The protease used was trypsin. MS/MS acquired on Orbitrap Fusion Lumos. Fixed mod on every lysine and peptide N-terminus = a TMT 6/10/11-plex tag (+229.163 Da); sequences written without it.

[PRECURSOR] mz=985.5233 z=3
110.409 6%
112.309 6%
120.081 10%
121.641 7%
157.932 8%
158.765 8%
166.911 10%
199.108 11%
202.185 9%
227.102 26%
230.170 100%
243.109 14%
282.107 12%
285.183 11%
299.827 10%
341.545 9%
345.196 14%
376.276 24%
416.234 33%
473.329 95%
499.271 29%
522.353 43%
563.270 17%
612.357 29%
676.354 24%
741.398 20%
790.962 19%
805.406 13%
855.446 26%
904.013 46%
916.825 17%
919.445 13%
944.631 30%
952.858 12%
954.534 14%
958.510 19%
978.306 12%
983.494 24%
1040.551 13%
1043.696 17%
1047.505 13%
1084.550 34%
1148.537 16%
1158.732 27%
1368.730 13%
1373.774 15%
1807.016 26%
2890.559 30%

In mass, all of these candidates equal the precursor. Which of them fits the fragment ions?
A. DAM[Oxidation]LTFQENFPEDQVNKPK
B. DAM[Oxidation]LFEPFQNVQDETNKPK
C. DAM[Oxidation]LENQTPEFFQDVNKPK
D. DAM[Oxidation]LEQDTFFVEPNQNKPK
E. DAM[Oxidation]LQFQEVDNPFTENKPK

The answer is DAM[Oxidation]LENQTPEFFQDVNKPK, option C. Number of matched b and y ions: 9 for A, 7 for B, 18 for C, 8 for D and 7 for E.

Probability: 0.99
Annotation: {"230.17": "tag ion", "473.33": "y2", "904.01": "y11 2+", "522.35": "y5 2+", "1084.55": "b8-CH4SO", "416.23": "b2", "944.63": "y4", "612.36": "b4-CH4SO", "499.27": "b3-CH4SO", "1158.73": "y6", "855.45": "b6-CH4SO", "227.10": "int PE", "1807.02": "y11", "376.28": "y1", "983.49": "b7-CH4SO", "676.35": "b4", "741.40": "b5-CH4SO", "790.96": "y9 2+", "563.27": "b3", "1043.70": "y5", "1148.54": "b8", "345.20": "b1", "954.53": "y12 2+", "243.11": "int NQ", "805.41": "b5", "1047.51": "b7", "919.45": "b6", "199.11": "int TP", "120.08": "immonium F"}